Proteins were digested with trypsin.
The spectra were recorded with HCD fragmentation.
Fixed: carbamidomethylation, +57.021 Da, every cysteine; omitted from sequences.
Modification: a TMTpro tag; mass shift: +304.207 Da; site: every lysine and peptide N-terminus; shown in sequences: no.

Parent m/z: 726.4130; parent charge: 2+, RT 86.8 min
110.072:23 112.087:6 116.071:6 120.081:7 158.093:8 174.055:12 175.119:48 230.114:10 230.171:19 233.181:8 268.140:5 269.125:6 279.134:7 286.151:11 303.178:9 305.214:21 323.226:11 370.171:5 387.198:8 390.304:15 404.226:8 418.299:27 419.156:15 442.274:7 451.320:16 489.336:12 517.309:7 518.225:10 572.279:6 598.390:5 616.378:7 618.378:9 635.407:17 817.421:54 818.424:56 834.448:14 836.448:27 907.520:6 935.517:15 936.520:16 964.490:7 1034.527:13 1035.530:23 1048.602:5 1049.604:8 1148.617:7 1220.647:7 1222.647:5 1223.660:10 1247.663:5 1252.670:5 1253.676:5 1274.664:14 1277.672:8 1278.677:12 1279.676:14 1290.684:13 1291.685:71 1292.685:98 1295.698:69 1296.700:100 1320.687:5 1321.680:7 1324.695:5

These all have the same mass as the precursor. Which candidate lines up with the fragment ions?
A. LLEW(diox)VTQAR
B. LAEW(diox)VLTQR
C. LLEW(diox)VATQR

The answer is B.

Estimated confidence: fairly high
Labelled peaks:
immonium R-NH3 112.087
y_1-NH3 158.093
y_1 175.119
y_2-NH3 286.151
y_2 303.178
whole tag 305.214
y_3-NH3 387.198
a_1 390.304
y_3 404.226
b_1 418.299
internal-AEW(diox) 419.156
b_2 489.336
y_4 517.309
internal-AEW(diox)V 518.225
y_5 616.378
b_3 618.378
y_6-NH3 817.421
y_6-NH3 isotope 818.424
y_6 834.448
b_4 836.448
a_5 907.520
b_5 935.517
b_5 isotope 936.520
y_8 1034.527
b_6 1048.602